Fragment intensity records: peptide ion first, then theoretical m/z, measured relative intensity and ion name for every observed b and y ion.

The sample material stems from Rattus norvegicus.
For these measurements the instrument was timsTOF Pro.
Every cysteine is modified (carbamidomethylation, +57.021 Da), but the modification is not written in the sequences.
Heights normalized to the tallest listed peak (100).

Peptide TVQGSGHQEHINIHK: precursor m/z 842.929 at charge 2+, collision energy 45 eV
284.172 | 87.7 = y2+
329.182 | 40.2 = b3+
397.256 | 35.3 = y3+
511.299 | 100.0 = y4+
624.383 | 59.0 = y5+
667.316 | 84.4 = b7+
761.442 | 42.6 = y6+
795.374 | 69.7 = b8+
890.484 | 57.4 = y7+
924.417 | 39.4 = b9+
1018.543 | 40.2 = y8+
1061.476 | 36.1 = b10+
1155.602 | 7.4 = y9+
1174.560 | 47.5 = b11+
1288.603 | 56.5 = b12+
1299.655 | 43.4 = y11+
1356.677 | 36.1 = y12+
1401.687 | 41.0 = b13+

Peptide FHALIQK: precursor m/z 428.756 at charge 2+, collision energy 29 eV
275.171 | 30.8 = y2+
285.135 | 100.0 = b2+
356.172 | 42.0 = b3+
469.256 | 39.1 = b4+
501.340 | 24.3 = y4+
572.377 | 39.6 = y5+
582.340 | 47.3 = b5+
709.436 | 15.4 = y6+

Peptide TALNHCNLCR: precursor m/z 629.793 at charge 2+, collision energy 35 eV
400.219 | 29.0 = b4+
448.234 | 42.8 = y3+
537.278 | 56.6 = b5+
562.277 | 44.7 = y4+
697.309 | 57.2 = b6+
722.307 | 100.0 = y5+
811.352 | 15.1 = b7+
859.366 | 52.6 = y6+
973.409 | 34.9 = y7+
1084.466 | 30.9 = b9+
1086.493 | 45.4 = y8+

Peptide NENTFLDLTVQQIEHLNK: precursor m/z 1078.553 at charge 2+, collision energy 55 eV
244.093 | 44.1 = b2+
261.156 | 32.4 = y2+
358.136 | 40.8 = b3+
374.240 | 44.6 = y3+
459.183 | 100.0 = b4+
511.299 | 27.2 = y4+
606.252 | 52.6 = b5+
640.341 | 92.5 = y5+
719.336 | 48.4 = b6+
753.425 | 85.9 = y6+
834.363 | 49.8 = b7+
881.484 | 46.5 = y7+
947.447 | 15.5 = b8+
1009.543 | 46.5 = y8+
1048.495 | 22.5 = b9+
1108.611 | 21.6 = y9+
1147.563 | 39.9 = b10+
1209.659 | 33.8 = y10+
1275.622 | 16.9 = b11+
1322.743 | 47.4 = y11+
1403.680 | 10.8 = b12+
1437.770 | 36.2 = y12+
1550.854 | 39.9 = y13+
1697.922 | 11.7 = y14+

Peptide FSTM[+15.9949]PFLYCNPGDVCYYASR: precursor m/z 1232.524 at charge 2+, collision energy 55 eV
262.151 | 100.0 = y2+
483.191 | 24.3 = b4+
496.251 | 43.0 = y4+
819.345 | 75.7 = y6+
840.396 | 33.6 = b7+
1033.441 | 75.7 = y8+
1187.515 | 20.6 = y10+
1461.589 | 80.4 = y12+
1624.652 | 29.9 = y13+

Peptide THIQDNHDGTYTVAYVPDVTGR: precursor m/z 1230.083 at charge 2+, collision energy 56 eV
333.188 | 97.1 = y3+
432.257 | 68.1 = y4+
480.257 | 59.4 = b4+
644.336 | 49.3 = y6+
743.405 | 100.0 = y7+
906.468 | 75.3 = y8+
961.412 | 47.8 = b8+
1018.434 | 84.1 = b9+
1498.754 | 17.4 = y14+

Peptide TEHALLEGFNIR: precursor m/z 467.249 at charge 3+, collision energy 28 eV
288.203 | 49.6 = y2+
368.156 | 45.3 = b3+
368.193 | 20.1 = y6++
402.246 | 36.0 = y3+
439.194 | 51.1 = b4+
549.314 | 40.3 = y4+
552.278 | 38.1 = b5+
606.336 | 100.0 = y5+
665.362 | 45.3 = b6+
735.378 | 17.3 = y6+
794.404 | 29.5 = b7+
848.462 | 30.2 = y7+
851.426 | 40.3 = b8+
1112.537 | 13.0 = b10+